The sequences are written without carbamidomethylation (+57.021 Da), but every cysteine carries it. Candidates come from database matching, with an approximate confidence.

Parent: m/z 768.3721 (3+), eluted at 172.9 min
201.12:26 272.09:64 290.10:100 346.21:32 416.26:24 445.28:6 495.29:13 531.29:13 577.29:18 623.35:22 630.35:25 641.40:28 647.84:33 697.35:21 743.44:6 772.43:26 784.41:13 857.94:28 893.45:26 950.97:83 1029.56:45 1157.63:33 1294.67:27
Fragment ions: y4 416.26 | y5 531.29 | y6 630.35 | y7 743.44 | y11 1029.56 | y12 1157.63 | y13 1294.67 | y13 2+ 647.84 | y15 2+ 784.41 | y16 2+ 857.94 | y17 2+ 893.45 | y18 2+ 950.97 | b3 290.10 | b3-H2O 272.09
Proposed peptide: SSDIDAFCIHQGSAAIVDAVAR
Confidence: confident
Other candidates: none found
PTMs: only the fixed ones; Mass error: -2.9 ppm; Source protein: Beta-ketoacyl-acyl-carrier-protein synthase I (PP_4379, Q88ES4); Neutral mass: 2302.094 Da

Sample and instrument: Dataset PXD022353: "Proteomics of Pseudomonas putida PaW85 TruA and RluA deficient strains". This one is from Pseudomonas putida KT2440. Sample conditions: strain: PaW85 (KT2440 isogenic); material: whole cells; genotype: rluA deletion; medium: M9 glucose + casamino acids; time: mid-log phase. Proteolysis was carried out with trypsin. The mass spectrometer used for acquisition was LTQ Orbitrap XL.